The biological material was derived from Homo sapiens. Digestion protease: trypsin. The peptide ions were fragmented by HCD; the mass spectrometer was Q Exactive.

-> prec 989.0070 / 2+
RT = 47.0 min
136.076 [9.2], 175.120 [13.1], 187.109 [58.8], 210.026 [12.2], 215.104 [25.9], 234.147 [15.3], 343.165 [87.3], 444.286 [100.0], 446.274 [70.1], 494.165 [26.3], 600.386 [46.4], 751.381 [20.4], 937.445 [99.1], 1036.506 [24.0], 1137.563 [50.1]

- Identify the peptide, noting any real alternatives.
  #1 DVQIGDIVTVGEC(triox)RPLSK (prob. 85%)
#2 another sequence or form (prob. 15%)

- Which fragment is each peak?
  234.147 [y2+], 444.286 [y4+], 600.386 [y5+], 751.381 [y6+], 937.445 [y8+], 1036.506 [y9+], 1137.563 [y10+], 215.104 [b2+], 343.165 [b3+], 187.109 [a2+]

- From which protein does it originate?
  Small ribosomal subunit protein uS17 (RPS11, P62280), residues 119 to 136.